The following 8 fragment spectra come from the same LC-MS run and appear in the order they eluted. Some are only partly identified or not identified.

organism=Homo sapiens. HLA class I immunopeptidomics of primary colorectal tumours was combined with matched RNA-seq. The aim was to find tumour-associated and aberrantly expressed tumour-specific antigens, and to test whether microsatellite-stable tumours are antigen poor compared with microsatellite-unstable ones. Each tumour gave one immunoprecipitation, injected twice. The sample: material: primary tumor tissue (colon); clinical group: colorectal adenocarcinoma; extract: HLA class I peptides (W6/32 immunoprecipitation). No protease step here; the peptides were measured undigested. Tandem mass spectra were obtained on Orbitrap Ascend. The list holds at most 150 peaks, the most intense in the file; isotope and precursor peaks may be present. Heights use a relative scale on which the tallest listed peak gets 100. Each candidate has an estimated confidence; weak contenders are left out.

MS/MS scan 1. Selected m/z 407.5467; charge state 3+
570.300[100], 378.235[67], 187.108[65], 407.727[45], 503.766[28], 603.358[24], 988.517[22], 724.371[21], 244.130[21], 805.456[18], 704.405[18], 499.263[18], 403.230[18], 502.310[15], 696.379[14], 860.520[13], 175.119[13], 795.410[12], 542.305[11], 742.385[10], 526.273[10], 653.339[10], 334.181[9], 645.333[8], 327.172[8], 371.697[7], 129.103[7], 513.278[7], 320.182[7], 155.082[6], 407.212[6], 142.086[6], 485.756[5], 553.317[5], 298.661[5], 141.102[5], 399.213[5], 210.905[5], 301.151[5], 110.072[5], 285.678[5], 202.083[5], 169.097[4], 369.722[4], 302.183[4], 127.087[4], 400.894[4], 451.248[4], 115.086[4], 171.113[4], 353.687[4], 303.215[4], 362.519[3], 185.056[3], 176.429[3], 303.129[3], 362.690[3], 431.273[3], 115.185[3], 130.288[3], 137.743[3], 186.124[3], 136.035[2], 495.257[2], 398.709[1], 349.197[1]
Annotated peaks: 187.108 (a2), 503.766 (y9++), 603.358 (y5), 988.517 (y9-H2O), 805.456 (y7), 704.405 (y6), 403.230 (y7++), 502.310 (y4), 175.119 (y1), 301.151 (internal-VSN), 302.183 (y5++), 451.248 (y8-H2O++), 303.215 (y2), 303.129 (internal-SNT), 431.273 (y3), 495.257 (y9-NH3++)
Ranking: {"DVSNTTTAQKR": "almost certain, 99%"}
Modified residues: none
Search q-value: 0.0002
Protein's organism: Homo sapiens

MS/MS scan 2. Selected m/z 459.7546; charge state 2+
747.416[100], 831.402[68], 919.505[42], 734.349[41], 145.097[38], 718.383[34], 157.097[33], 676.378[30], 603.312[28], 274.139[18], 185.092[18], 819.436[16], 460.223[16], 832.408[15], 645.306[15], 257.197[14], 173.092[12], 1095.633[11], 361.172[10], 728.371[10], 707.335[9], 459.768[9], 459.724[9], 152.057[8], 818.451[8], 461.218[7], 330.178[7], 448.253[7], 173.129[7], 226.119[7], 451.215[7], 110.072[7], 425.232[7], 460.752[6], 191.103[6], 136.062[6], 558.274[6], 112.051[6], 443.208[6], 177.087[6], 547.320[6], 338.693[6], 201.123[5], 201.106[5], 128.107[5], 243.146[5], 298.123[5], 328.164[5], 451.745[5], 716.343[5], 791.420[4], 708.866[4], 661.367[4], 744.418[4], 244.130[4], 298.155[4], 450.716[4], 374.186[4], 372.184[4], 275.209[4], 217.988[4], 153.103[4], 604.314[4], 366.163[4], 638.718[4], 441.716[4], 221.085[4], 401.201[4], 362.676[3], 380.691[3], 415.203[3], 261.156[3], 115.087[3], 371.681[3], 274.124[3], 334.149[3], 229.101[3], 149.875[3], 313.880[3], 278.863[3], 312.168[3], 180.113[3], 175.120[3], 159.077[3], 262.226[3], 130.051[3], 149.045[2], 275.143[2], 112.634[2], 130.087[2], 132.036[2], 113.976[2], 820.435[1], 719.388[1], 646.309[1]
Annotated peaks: 718.383 (y7), 819.436 (y8), 330.178 (y3-NH3), 448.253 (y4), 173.129 (a2), 547.320 (y5), 201.123 (b2), 661.367 (y6), 372.184 (b4), 175.120 (y1), 820.435 (y8 iso1), 719.388 (y7 iso1)
Ranking: {"VTGNVTATR": "highly likely, 90%"}
Modified residues: none
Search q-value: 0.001
Protein's organism: Homo sapiens

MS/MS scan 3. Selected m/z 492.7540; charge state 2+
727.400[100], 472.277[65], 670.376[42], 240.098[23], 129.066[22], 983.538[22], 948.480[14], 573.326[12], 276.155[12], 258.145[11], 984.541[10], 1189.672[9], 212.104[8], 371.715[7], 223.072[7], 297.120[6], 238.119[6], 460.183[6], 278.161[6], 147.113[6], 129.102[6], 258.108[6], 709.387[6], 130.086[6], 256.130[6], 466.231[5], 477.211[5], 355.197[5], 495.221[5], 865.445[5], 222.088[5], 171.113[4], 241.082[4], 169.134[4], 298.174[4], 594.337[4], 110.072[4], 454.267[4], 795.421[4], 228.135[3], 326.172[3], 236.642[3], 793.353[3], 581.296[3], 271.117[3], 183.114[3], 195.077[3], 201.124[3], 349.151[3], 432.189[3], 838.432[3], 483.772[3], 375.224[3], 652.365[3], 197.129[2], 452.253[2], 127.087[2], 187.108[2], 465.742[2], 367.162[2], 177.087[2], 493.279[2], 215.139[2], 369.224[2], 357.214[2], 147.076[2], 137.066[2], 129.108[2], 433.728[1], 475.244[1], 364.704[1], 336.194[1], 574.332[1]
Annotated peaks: 727.400 (y7), 472.277 (y4), 670.376 (y6), 240.098 (b2-H2O), 573.326 (y5), 276.155 (y2), 258.145 (y2-H2O), 297.120 (b3-H2O), 238.119 (internal-GPT-H2O), 278.161 (y5-H2O++), 147.113 (y1), 129.102 (y1-H2O), 258.108 (b2), 709.387 (y7-H2O), 130.086 (y1-NH3), 256.130 (internal-GPT), 355.197 (y7-H2O++), 495.221 (b5-H2O), 241.082 (b2-NH3), 169.134 (internal-PV-CO), 298.174 (internal-TPV), 454.267 (y4-H2O), 326.172 (internal-PVE), 236.642 (y4++), 838.432 (y8-NH3), 375.224 (y3), 652.365 (y6-H2O), 197.129 (internal-PV), 357.214 (y3-H2O), 574.332 (y5 iso1)
Ranking: {"EQGPTPVEK": "almost certain, 99%"}
Modified residues: none
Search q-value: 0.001
Protein's organism: Homo sapiens

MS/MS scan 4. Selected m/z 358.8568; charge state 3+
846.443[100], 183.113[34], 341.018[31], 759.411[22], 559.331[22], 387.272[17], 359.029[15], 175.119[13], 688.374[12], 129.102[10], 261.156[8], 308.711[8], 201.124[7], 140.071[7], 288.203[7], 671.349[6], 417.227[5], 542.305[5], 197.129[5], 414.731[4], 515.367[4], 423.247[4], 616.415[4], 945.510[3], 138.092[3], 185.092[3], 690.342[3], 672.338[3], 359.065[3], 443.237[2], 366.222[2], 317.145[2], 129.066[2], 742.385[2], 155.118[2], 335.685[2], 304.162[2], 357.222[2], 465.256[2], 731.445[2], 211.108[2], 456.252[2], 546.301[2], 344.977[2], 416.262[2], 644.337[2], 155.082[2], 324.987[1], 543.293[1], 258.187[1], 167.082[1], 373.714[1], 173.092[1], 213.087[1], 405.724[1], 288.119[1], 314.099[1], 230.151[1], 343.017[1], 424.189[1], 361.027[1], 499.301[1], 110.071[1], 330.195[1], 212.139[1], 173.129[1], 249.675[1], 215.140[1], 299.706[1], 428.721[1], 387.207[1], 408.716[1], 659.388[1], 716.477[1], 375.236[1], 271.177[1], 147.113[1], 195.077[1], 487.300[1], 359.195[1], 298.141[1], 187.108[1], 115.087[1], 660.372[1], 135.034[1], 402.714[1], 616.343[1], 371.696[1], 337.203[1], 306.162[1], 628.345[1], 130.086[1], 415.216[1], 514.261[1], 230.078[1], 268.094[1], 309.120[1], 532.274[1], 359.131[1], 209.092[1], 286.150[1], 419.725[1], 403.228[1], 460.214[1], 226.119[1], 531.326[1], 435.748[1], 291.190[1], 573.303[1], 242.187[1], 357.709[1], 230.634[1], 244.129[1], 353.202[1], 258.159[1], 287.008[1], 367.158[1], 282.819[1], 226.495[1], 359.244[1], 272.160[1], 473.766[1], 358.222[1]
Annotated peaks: 846.443 (y7), 759.411 (y6), 559.331 (y4), 175.119 (y1), 688.374 (y5), 201.124 (a2), 671.349 (y5-NH3), 542.305 (y4-NH3), 945.510 (y8), 443.237 (y3-NH3), 742.385 (y6-NH3), 335.685 (y5-H2O++), 304.162 (y2), 211.108 (b2-H2O), 288.119 (internal-SAE), 298.141 (b3-H2O), 187.108 (internal-VS), 371.696 (y6-NH3++), 415.216 (y7-NH3++), 514.261 (internal-EVRE), 286.150 (y2-H2O), 230.634 (y3++), 282.819 (y7+++)
Ranking: {"EVSAEVRER": "almost certain, 99%"}
Modified residues: none
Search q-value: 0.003
Protein's organism: Homo sapiens
Likely also present: ETNDTKVLR (3+, m/z 359.20): 288.203 (y2), 387.272 (y3), 515.367 (y4), 616.415 (y5), 731.445 (y6)

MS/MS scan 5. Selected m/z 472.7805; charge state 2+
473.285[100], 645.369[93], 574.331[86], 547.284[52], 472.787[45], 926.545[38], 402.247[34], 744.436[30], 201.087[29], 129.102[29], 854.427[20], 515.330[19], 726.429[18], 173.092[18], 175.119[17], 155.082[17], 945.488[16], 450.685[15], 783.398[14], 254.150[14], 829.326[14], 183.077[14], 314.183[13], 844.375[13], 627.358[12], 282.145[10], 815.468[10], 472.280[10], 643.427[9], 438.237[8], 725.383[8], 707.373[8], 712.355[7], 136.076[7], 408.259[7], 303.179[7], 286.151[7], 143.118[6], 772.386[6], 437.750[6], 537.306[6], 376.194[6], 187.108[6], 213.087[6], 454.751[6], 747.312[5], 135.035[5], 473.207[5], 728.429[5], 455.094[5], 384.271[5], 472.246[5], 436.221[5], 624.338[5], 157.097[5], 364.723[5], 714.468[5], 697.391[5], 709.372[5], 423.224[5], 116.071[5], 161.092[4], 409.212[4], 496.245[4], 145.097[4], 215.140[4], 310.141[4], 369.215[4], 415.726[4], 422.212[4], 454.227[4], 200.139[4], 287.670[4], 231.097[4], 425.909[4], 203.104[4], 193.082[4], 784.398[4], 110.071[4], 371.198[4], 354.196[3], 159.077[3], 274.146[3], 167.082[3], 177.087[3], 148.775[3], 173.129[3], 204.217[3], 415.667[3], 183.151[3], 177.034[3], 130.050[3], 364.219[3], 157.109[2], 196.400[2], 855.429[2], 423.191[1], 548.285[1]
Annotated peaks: 402.247 (y4), 515.330 (y5), 175.119 (y1), 314.183 (y3-NH3), 643.427 (y6), 408.259 (y8++), 213.087 (b2-H2O), 714.468 (y7), 231.097 (b2), 203.104 (a2), 157.109 (y1-H2O)
Ranking: {"ETAKLAVGR": "highly likely, 90%"}
Modified residues: none
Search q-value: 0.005
Protein's organism: Homo sapiens
Likely also present: EAVATAVQR (2+, m/z 472.76): 201.087 (b2), 303.179 (y2), 473.285 (y4), 574.331 (y5), 645.369 (y6), 744.436 (y7)

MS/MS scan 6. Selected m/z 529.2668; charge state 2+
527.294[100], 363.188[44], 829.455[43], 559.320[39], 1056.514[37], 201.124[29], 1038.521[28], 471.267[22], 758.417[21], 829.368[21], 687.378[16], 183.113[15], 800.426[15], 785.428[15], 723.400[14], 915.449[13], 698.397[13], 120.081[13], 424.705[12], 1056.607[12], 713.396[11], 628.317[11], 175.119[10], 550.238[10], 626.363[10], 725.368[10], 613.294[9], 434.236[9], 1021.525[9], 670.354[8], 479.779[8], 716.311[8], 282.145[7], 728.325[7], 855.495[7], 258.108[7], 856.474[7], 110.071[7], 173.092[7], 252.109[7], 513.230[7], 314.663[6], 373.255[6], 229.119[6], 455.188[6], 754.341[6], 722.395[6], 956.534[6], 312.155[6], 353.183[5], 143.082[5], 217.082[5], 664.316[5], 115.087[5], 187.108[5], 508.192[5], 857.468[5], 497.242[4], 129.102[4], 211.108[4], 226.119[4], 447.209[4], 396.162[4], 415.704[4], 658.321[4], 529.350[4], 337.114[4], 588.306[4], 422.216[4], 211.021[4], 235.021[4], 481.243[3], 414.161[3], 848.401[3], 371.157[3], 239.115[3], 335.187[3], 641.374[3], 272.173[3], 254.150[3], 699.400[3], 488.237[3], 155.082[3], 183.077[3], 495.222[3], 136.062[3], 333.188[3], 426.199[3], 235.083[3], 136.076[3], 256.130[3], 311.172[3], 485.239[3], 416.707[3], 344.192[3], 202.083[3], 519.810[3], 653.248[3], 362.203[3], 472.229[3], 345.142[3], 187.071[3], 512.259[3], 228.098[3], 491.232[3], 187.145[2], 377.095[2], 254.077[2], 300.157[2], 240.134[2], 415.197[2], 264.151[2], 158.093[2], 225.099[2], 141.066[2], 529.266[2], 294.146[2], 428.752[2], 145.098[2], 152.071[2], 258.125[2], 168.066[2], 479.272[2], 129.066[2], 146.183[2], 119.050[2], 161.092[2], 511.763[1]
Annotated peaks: 527.294 (y5), 800.426 (y8), 915.449 (y9), 713.396 (y7), 175.119 (y1), 626.363 (y6), 258.108 (b3), 513.230 (b6-H2O), 353.183 (internal-PSAP), 143.082 (b2), 115.087 (a2), 414.161 (b5-H2O), 272.173 (y2), 256.130 (internal-PSA), 485.239 (y10-NH3++), 345.142 (b4), 264.151 (y5++), 158.093 (y1-NH3), 529.266 (precursor++)
Ranking: {"AADSSVPSAPR": "almost certain, 99%"}
Modified residues: none
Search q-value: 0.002
Protein's organism: Homo sapiens

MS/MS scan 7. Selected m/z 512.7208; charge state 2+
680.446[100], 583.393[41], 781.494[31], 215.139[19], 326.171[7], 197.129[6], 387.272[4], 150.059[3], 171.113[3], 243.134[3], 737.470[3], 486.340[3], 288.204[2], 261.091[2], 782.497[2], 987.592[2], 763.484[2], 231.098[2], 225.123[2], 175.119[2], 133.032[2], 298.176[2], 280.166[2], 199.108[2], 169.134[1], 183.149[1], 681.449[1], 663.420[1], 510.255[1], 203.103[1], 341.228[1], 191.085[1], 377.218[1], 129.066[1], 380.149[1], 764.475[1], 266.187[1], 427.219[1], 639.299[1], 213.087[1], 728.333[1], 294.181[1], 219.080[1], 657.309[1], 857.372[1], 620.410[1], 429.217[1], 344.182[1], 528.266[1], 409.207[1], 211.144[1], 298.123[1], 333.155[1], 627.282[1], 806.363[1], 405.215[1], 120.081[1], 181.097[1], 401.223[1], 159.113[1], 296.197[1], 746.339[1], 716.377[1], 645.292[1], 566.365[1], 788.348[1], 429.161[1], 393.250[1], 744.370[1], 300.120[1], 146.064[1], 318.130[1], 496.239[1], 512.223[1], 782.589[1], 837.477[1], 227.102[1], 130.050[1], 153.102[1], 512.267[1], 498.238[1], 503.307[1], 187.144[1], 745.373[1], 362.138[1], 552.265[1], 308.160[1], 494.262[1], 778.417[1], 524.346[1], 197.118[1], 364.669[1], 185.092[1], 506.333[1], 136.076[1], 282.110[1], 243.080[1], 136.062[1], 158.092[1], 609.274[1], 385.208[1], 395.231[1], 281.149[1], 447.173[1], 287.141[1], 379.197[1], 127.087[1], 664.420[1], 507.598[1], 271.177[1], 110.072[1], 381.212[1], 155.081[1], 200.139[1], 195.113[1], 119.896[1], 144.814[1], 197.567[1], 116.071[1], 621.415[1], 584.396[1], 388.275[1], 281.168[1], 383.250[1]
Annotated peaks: 150.059 (y1), 261.091 (y2-H2O), 191.085 (a2), 380.149 (y3), 728.333 (b7-H2O), 219.080 (b2), 857.372 (b8-H2O), 429.217 (b4), 298.123 (b3-H2O), 627.282 (b6-H2O), 806.363 (y7), 401.223 (a4), 746.339 (b7), 645.292 (b6), 788.348 (y7-H2O), 498.238 (b5-H2O), 362.138 (y3-H2O)
Ranking: {"MSPLSETEM": "about even, 60%"}
Likely also present: EITPPVVLR (2+, m/z 512.31): 175.119 (y1), 243.134 (b2), 288.204 (y2), 344.182 (b3), 387.272 (y3), 486.340 (y4), 583.393 (y5), 680.446 (y6), 781.494 (y7)

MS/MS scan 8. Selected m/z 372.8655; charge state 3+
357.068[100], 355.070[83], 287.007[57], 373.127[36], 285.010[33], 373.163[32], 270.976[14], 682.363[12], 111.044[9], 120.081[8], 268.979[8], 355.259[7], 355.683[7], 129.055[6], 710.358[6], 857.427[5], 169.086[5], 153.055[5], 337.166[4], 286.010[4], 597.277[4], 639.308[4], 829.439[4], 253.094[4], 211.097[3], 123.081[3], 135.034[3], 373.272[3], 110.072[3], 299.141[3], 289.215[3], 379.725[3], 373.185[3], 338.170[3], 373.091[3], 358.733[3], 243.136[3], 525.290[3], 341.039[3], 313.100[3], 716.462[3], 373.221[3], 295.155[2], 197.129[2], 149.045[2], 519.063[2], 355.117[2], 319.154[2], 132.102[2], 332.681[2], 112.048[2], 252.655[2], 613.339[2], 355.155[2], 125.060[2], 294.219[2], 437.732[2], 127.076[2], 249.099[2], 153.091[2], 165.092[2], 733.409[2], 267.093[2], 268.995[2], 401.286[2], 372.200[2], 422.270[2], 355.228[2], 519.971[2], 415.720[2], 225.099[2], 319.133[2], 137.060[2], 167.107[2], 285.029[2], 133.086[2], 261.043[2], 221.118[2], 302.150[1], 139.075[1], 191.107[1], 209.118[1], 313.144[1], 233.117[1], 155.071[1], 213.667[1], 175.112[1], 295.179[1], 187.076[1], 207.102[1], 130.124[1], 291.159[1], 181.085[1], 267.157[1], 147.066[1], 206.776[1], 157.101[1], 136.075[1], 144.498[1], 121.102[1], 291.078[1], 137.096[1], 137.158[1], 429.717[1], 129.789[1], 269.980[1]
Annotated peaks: 682.363 (a6), 120.081 (immonium F), 355.683 (b6++), 710.358 (b6), 857.427 (b7), 597.277 (b5), 253.094 (b2), 110.072 (immonium H), 299.141 (b5++), 243.136 (y2-NH3), 132.102 (y1), 225.099 (a2)
Ranking: {"DHSRTLFQL": "highly likely, 90%"}
Modified residues: none
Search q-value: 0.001
Protein's organism: Homo sapiens